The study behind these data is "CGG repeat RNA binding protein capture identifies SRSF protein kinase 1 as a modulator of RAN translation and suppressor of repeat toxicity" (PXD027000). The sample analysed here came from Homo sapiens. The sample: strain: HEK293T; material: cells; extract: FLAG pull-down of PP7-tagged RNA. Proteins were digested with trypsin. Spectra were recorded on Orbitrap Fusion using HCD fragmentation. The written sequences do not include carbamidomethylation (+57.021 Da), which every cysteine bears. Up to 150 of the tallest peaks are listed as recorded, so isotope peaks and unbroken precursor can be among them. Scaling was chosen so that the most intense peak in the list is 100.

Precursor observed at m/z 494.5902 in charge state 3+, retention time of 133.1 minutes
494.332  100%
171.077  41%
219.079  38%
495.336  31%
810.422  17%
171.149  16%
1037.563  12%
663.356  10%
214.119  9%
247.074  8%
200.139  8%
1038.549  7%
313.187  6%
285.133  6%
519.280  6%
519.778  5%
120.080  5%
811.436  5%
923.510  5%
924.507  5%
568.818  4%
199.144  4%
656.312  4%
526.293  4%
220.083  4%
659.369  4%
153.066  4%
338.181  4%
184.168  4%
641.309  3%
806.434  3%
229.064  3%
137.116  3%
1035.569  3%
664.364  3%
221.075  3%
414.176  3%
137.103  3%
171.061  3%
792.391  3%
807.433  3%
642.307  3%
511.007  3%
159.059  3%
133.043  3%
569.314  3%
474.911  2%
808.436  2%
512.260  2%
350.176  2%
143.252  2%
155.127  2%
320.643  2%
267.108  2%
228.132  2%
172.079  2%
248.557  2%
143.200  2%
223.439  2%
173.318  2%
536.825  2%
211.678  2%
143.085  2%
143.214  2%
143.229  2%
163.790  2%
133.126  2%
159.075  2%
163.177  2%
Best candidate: DMVVNLFHELEK(+8.01)
How sure: firm
Calculated monoisotopic mass: 1480.7475 Da
Mass error: +0.8 ppm
Bond coverage: 8 of 11
Protein match: Tuftelin-interacting protein 11 (TFIP11, Q9UBB9)
Location: 347-358
Species: Homo sapiens
Measured neutral mass: 1480.749 Da
Peak labels: 219.08 is a2 | 810.42 is y6 | 1037.56 is y8 | 663.36 is y5 | 247.07 is b2 | 313.19 is internal-VVN | 519.28 is y8++ | 519.78 is y8++ iso1 | 120.08 is F immonium | 923.51 is y7 | 924.51 is y7 iso1 | 568.82 is y9++ | 526.29 is y4 | 220.08 is a2 iso1 | 229.06 is b2-H2O | 137.12 is y1-H2O | 664.36 is y5 iso1 | 414.18 is internal-FHE | 512.26 is internal-NLFH | 155.13 is y1